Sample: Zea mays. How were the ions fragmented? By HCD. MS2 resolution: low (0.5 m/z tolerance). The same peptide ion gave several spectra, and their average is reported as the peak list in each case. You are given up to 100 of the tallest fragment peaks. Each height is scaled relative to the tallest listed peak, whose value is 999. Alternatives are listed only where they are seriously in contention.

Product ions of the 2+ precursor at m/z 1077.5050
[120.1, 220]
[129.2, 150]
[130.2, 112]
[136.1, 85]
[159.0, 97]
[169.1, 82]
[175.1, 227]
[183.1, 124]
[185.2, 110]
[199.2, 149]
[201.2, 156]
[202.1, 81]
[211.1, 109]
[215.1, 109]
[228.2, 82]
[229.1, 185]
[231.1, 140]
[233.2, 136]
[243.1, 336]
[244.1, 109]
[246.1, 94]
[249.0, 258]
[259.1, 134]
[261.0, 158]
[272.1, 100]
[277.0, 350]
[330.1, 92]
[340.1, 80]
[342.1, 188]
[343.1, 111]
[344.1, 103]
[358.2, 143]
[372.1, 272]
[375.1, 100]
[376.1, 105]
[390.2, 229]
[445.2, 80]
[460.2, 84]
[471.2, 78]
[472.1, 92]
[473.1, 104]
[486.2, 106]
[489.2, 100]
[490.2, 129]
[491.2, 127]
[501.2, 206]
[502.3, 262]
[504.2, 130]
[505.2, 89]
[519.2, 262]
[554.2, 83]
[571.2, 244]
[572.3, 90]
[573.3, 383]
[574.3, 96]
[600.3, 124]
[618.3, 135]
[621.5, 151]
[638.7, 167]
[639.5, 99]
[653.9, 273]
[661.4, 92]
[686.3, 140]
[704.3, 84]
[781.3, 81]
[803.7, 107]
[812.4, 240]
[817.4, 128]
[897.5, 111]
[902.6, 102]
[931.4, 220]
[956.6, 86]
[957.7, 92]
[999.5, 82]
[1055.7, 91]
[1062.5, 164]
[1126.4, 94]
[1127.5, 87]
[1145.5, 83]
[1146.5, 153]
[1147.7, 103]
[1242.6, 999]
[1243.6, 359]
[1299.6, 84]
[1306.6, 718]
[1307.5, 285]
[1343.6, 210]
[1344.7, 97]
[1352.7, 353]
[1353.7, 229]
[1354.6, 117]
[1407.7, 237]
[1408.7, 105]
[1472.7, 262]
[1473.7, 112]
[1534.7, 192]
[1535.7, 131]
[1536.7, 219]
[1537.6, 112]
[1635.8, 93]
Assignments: 175.1 y1, 246.1 y2, 445.2 y5, 502.3 y6, 573.3 y7, 686.3 y8, 817.4 y9, 931.4 y10, 1062.5 y11, 1306.6 y13, 653.9 y13(2+), 1407.7 y14, 704.3 y14(2+), 1536.7 y15, 1635.8 y16, 277.0 b2, 390.2 b3, 519.2 b4, 618.3 b5, 228.2 y2-H2O, 229.1 y2-NH3, 259.1 b2-H2O, 372.1 b3-H2O, 501.2 b4-H2O, 600.3 b5-H2O, 120.1 F immonium, 574.3 y7 13C, 1307.5 y13 13C, 1408.7 y14 13C, 1537.6 y15 13C
ID: EFLEVETPM[Oxidation]MNMIAGGAAAR
ID confidence: 90%
Could also be: EFLEVETPMM[Oxidation]NMIAGGAAAR, 10%
Calculated mass: 2152.9955 Da | Stretches of unproven order: E1-F2, P8-M9, G16-A18